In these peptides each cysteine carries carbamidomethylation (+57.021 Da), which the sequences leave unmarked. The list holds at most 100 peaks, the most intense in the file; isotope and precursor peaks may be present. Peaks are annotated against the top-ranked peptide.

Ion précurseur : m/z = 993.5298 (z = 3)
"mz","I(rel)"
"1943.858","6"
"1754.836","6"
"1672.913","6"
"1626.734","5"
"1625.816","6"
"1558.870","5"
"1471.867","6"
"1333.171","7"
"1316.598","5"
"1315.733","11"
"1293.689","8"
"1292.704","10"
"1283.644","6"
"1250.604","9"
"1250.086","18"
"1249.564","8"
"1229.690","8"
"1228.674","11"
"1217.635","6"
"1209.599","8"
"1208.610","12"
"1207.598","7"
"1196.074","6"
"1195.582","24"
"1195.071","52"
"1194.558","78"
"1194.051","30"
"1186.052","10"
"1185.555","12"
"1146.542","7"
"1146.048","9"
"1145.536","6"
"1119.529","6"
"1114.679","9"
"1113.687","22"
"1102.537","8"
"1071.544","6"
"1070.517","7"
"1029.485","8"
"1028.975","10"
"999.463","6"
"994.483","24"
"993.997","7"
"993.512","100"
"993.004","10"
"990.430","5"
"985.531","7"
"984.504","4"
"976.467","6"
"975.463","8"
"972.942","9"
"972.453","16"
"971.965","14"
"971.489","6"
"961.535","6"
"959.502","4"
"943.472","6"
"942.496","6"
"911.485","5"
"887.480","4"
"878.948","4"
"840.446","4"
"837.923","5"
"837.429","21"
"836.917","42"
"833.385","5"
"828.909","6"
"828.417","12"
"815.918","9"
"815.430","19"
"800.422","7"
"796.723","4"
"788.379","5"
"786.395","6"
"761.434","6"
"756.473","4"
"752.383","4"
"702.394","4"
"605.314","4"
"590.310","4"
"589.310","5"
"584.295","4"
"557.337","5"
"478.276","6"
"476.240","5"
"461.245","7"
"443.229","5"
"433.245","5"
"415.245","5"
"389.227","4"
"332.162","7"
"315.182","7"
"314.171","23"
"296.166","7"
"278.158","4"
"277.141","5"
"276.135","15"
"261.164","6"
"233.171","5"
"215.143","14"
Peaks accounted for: y6 = 756.473; y9 = 1113.687; y9(2+) = 557.337; y11 = 1315.733; y14 = 1558.870; y24(2+) = 1333.171; b2 = 215.143; y22-17(2+) = 1208.610; b19-18(2+) = 972.942; precursor(3+) = 993.512
Putative peptide: TLVTMGYSTEHSISGVSDPFLQVQILR, 0.90
Elemental formula: C132H212N34O42S
Calculated monoisotopic mass: 2977.5219 Da
Mass error: +15.3 ppm
Share of listed intensity explained: 18%
Backbone bonds with an ion: 6 of 26

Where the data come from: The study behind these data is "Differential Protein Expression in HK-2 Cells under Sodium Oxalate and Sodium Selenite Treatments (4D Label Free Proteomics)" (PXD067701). Taxon: Homo sapiens. The sample: strain: HK-2; material: cells. Cleaved with trypsin. These are HCD spectra acquired on Q Exactive.